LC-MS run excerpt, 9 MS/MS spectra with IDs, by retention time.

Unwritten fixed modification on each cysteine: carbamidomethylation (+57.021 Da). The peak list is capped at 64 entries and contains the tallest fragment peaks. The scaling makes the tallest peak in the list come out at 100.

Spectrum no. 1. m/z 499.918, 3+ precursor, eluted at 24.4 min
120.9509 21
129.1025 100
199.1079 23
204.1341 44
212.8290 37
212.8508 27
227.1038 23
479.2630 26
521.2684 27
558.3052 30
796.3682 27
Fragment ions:
129.1025 → y1-H2O+
204.1341 → y2+
796.3682 → y7+
479.2630 → y4+
ID: QKLNAM(+15.99)STEFQGK
Certainty: 0.90
Lower-ranked matches: none found
Formula: C63H104N18O22S; Matched intensity: 51%; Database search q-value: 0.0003; Residues whose order the peaks leave open: Q1-M6, S7-E9, F10-Q11, G12-K13

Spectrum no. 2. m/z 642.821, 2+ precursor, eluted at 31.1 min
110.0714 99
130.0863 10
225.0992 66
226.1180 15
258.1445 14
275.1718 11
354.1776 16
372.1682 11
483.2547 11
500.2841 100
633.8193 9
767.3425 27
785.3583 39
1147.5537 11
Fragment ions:
500.2841 → y4+
110.0714 → imm. H
225.0992 → b2+
785.3583 → b8+
767.3425 → b8-H2O+
354.1776 → int PQQ
226.1180 → int PQ
258.1445 → y2-NH3+
275.1718 → y2+
483.2547 → y4-NH3+
372.1682 → b3+
130.0863 → y1-NH3+
633.8193 → precursor-H2O++
ID: HSFADGGIPQQK
Certainty: 0.90
Lower-ranked matches: none found
Formula: C56H85N17O18; Matched intensity: 97%; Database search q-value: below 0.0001; Residues whose order the peaks leave open: H1-S2, A4-I8, P9-Q10, Q11-K12

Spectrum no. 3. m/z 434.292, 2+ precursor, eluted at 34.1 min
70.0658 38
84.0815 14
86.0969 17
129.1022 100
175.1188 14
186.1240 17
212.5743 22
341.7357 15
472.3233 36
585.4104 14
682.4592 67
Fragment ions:
682.4592 → y6+
70.0658 → imm. P
472.3233 → y4+
186.1240 → b2+
86.0969 → imm. L/I
341.7357 → y6++
175.1188 → y1+
84.0815 → imm. K-NH3
585.4104 → y5+
ID: GKPLLLAR
Certainty: 0.99
Lower-ranked matches: none found
Formula: C40H74N12O9; Matched intensity: 66%; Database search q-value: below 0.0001; Residues whose order the peaks leave open: G1-K2, L5-A7

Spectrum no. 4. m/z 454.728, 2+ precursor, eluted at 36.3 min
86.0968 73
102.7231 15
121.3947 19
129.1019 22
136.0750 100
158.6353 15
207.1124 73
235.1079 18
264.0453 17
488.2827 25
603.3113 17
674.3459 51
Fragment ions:
136.0750 → imm. Y
86.0968 → imm. L/I
207.1124 → a2+
674.3459 → y6+
488.2827 → y4+
235.1079 → b2+
603.3113 → y5+
ID: AYADALER
Certainty: 0.90
Lower-ranked matches: none found
Formula: C39H61N11O14; Matched intensity: 80%; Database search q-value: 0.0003; Residues whose order the peaks leave open: A1-Y2, A5-R8

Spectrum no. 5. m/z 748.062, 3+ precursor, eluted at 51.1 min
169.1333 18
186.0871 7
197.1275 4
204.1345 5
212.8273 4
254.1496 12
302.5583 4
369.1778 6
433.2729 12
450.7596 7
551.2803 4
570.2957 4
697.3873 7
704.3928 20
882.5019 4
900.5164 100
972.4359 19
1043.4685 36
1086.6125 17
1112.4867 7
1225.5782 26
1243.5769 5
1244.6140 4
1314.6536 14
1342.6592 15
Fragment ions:
900.5164 → y9+
1043.4685 → b10+
1225.5782 → b12-H2O+
704.3928 → y7+
972.4359 → b9+
169.1333 → int VP-CO
1086.6125 → y11+
1342.6592 → b13+
1314.6536 → a13+
433.2729 → y4+
254.1496 → int PVG
186.0871 → b2+
450.7596 → y9++
369.1778 → int PVGD
1243.5769 → b12+
204.1345 → y2+
197.1275 → int VP
570.2957 → b5+
882.5019 → y9-H2O+
ID: GQEVRDTGEAISVPVGDVTKGK
Certainty: 0.90
Lower-ranked matches: none found
Formula: C94H160N28O35; Matched intensity: 92%; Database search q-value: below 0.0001; Residues whose order the peaks leave open: G1-Q2, E3-R5, D6-E9, P14-V15, G16-V18, T19-K20, G21-K22

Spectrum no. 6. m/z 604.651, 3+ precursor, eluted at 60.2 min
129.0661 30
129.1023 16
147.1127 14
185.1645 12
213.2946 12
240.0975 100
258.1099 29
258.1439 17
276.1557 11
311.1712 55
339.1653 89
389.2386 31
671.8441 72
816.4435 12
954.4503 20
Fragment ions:
240.0975 → b2-H2O+
339.1653 → b3-H2O+
671.8441 → y13++
389.2386 → y3+
258.1099 → b2+
258.1439 → y2-H2O+
129.1023 → y1-H2O+
147.1127 → y1+
816.4435 → y8+
276.1557 → y2+
ID: EQVLPGEDKDAAAVLEK
Certainty: 0.90
Lower-ranked matches: none found
Formula: C78H130N20O29; Matched intensity: 75%; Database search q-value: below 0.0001; Residues whose order the peaks leave open: E1-Q2, V3-L4, P5-K9, D10-V14

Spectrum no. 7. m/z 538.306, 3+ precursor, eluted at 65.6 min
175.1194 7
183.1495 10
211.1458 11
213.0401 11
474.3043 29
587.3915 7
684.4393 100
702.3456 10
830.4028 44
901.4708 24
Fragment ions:
684.4393 → y6+
830.4028 → b7+
474.3043 → y4+
211.1458 → int PL
183.1495 → int PL-CO
702.3456 → b6+
175.1194 → y1+
587.3915 → y5+
ID: SERVTEQVPLLSVR
Certainty: 0.90
Lower-ranked matches: none found
Formula: C69H121N21O23; Matched intensity: 86%; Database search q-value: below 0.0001; Residues whose order the peaks leave open: S1-E6, L11-V13

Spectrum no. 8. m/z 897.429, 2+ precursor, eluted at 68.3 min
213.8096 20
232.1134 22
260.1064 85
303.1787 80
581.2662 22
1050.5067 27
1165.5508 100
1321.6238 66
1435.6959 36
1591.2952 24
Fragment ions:
1165.5508 → y10+
260.1064 → b2+
303.1787 → y3+
1321.6238 → y12+
1435.6959 → y13+
1050.5067 → y9+
232.1134 → a2+
581.2662 → y5+
ID: VCVNGVDQEIVYDGAR
Certainty: 0.90
Lower-ranked matches: none found
Formula: C75H120N22O27S; Matched intensity: 91%; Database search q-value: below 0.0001; Residues whose order the peaks leave open: V1-C2, G5-V6, Q8-V11, Y12-D13, G14-R16

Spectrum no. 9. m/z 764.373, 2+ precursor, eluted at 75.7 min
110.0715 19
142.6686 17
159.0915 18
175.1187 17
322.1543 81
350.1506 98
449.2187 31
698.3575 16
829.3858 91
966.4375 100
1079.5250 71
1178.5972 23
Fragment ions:
966.4375 → y8+
350.1506 → b2+
829.3858 → y7+
322.1543 → a2+
1079.5250 → y9+
449.2187 → b3+
1178.5972 → y10+
110.0715 → imm. H
159.0915 → imm. W
175.1187 → y1+
ID: WYVIHSYAGFER
Certainty: 0.90
Lower-ranked matches: none found
Formula: C74H98N18O18; Matched intensity: 94%; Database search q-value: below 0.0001; Residues whose order the peaks leave open: W1-Y2, S6-E11

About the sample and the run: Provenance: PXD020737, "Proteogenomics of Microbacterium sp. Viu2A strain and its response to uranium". Species: Microbacterium sp. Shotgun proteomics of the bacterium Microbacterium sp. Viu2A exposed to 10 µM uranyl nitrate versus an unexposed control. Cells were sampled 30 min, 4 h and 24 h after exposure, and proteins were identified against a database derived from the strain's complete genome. Experimental condition: strain: Viu2A. The protein sample was treated with trypsin for digestion. The instrument was Q Exactive HF.